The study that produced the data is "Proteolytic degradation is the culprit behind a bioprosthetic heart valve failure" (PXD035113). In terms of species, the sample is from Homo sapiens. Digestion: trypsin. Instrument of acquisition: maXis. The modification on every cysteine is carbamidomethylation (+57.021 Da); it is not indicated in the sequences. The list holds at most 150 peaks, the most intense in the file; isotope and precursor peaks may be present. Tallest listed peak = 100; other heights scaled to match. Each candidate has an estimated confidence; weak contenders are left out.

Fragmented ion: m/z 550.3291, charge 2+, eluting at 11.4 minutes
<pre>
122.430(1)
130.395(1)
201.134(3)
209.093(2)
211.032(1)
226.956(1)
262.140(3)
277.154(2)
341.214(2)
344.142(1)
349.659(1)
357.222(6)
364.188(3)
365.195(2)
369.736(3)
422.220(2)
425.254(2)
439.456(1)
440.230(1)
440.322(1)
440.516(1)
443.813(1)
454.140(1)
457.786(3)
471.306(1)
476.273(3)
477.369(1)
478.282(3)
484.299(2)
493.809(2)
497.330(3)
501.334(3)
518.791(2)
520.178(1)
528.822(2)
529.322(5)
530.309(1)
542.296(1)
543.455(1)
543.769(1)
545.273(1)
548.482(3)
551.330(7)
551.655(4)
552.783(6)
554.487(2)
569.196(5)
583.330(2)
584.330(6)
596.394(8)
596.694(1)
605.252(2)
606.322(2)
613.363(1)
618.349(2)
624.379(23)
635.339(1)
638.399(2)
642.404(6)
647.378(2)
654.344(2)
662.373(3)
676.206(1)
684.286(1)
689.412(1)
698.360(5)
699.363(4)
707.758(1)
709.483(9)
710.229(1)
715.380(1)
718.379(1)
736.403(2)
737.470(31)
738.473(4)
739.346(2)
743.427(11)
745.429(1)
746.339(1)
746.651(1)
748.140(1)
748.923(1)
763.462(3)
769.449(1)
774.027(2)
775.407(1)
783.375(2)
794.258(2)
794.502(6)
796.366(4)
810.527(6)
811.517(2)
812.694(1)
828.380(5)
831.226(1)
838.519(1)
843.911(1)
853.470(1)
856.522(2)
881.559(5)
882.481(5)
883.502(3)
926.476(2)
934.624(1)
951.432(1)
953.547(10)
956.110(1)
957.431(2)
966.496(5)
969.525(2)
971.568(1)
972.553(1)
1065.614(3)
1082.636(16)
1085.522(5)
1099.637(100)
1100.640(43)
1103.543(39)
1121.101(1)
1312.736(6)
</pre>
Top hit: LSRPAVITDK
Probability: 0.95
PTMs: none; Calculated monoisotopic mass: 1098.6397 Da; Precursor mass error: +3.6 ppm; Protein: Apolipoprotein(a) (LPA, P08519); Residues: 1910-1919; Protein's organism: Homo sapiens; Precursor neutral mass: 1098.644 Da; Order not shown by the fragments: L1-R3, P4-V6
Matched peaks:
| m/z | ion |
|---|---|
| 262.14 | y2 |
| 357.22 | b3 |
| 476.27 | y4 |
| 624.38 | b6 |
| 737.47 | b7 |
| 738.47 | b7 13C |
| 743.43 | y7 |
| 810.53 | a8 |
| 838.52 | b8 |
| 953.55 | b9 |
| 969.53 | y9-NH3 |